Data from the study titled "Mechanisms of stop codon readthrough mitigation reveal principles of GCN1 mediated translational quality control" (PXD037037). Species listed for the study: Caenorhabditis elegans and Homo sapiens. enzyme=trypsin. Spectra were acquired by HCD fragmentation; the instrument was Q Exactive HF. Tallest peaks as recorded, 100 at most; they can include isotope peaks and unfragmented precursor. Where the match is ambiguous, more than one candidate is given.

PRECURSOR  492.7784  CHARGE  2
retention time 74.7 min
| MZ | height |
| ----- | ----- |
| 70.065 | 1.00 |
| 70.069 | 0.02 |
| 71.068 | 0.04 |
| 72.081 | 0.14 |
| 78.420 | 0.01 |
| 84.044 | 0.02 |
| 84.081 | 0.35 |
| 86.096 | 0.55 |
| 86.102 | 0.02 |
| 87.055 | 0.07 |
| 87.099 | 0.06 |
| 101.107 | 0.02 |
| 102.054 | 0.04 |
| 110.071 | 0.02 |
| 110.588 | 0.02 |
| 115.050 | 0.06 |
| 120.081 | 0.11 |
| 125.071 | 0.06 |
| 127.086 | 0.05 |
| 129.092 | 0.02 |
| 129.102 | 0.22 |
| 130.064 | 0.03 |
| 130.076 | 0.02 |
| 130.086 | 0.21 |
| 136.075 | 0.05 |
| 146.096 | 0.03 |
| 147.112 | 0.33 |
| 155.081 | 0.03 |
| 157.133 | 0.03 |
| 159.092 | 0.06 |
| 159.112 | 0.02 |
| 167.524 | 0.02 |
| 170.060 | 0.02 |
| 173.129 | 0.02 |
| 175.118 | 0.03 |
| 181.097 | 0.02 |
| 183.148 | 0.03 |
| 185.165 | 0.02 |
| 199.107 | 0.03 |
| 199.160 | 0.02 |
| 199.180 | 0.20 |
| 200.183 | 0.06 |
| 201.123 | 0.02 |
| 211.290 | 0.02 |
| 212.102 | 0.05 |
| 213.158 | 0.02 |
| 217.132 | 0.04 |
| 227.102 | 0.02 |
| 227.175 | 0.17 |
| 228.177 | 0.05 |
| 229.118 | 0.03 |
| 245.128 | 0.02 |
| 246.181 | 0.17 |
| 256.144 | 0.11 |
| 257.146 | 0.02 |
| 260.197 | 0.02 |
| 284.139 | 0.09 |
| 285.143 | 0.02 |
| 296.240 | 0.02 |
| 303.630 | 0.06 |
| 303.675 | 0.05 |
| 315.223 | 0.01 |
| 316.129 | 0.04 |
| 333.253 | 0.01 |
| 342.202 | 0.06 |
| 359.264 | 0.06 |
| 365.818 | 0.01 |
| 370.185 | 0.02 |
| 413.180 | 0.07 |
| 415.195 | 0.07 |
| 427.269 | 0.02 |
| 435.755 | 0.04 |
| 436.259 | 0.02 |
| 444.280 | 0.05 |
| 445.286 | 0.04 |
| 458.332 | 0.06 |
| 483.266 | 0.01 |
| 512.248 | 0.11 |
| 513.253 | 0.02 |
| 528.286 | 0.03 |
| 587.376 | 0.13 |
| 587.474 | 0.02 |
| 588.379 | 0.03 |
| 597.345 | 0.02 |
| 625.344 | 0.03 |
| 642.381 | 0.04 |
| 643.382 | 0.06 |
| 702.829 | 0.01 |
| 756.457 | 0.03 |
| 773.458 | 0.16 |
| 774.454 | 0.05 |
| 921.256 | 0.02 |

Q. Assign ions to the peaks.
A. [(70.07, "imm. P"), (71.07, "imm. P 13C"), (72.08, "imm. V"), (84.04, "imm. E-H2O"), (84.08, "imm. K-NH3"), (86.10, "imm. L/I"), (87.06, "a2"), (87.10, "imm. L/I 13C"), (101.11, "imm. K"), (102.05, "imm. E"), (115.05, "b2"), (127.09, "internal GP-CO"), (129.10, "y1-H2O"), (130.09, "y1-NH3"), (147.11, "y1"), (155.08, "internal GP"), (159.09, "imm. W"), (185.17, "internal VI-CO"), (201.12, "internal EV-CO"), (212.10, "b3"), (213.16, "internal VI"), (229.12, "internal EV"), (246.18, "y2"), (256.14, "internal PW-CO"), (257.15, "internal PW-CO 13C"), (284.14, "internal PW"), (285.14, "internal PW 13C"), (316.13, "internal WE"), (342.20, "internal EVI"), (359.26, "y3"), (413.18, "internal PWE"), (415.20, "internal WEV"), (435.76, "y7++"), (436.26, "y7++ 13C"), (458.33, "y4"), (512.25, "internal PWEV"), (513.25, "internal PWEV 13C"), (587.38, "y5"), (588.38, "y5 13C"), (773.46, "y6")]

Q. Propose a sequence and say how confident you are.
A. GGPWEVIVK 0.99

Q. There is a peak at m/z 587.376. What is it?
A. The ion y5 accounts for m/z 587.376: the last 5 residues (EVIVK), charge 1+.

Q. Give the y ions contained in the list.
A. y1, y2, y3, y4, y5, y6 and y7.

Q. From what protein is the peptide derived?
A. Paraneoplastic antigen Ma3 (PNMA3, Q9UL41, Homo sapiens), residues 86 to 94.

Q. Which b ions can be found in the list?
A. b2 and b3.